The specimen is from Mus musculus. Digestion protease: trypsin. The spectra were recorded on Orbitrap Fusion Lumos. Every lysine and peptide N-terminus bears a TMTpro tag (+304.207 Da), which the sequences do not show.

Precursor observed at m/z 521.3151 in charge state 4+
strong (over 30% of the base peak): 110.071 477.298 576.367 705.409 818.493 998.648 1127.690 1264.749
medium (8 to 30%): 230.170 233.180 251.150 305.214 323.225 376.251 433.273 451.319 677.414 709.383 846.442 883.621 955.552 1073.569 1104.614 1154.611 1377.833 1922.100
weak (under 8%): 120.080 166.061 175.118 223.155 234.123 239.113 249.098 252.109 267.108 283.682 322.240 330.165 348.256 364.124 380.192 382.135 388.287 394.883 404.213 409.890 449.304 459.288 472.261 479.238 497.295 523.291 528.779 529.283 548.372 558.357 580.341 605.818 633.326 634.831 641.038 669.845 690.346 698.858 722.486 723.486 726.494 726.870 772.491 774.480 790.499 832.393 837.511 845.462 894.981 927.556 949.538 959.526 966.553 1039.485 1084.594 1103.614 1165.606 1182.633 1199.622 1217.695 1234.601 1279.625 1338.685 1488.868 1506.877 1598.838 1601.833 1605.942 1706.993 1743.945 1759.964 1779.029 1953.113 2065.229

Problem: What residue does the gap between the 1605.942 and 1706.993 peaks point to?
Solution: A residue mass of 101.048, that of threonine (T), matches the observed gap of 101.051.

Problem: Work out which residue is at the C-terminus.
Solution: K = lysine.

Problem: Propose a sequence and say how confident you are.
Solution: ATVELHEDKK (confidence 99%)

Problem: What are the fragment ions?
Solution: 451.319 -> y1; 883.621 -> y2; 998.648 -> y3; 1127.690 -> y4; 1264.749 -> y5; 1377.833 -> y6; 1506.877 -> y7; 1605.942 -> y8; 1706.993 -> y9; 376.251 -> b1; 477.298 -> b2; 576.367 -> b3; 705.409 -> b4; 818.493 -> b5; 955.552 -> b6; 1084.594 -> b7; 1199.622 -> b8; 1488.868 -> y7-H2O; 459.288 -> b2-H2O; 558.357 -> b3-H2O; 348.256 -> a1; 449.304 -> a2; 548.372 -> a3; 677.414 -> a4; 790.499 -> a5; 927.556 -> a6; 223.155 -> int LH-CO; 239.113 -> int HE-CO; 249.098 -> int HE-H2O; 251.150 -> int LH; 267.108 -> int HE; 330.165 -> int TVE; 364.124 -> int HED-H2O; 380.192 -> int ELH; 382.135 -> int HED; 110.071 -> H immonium; 305.214 -> cleaved tag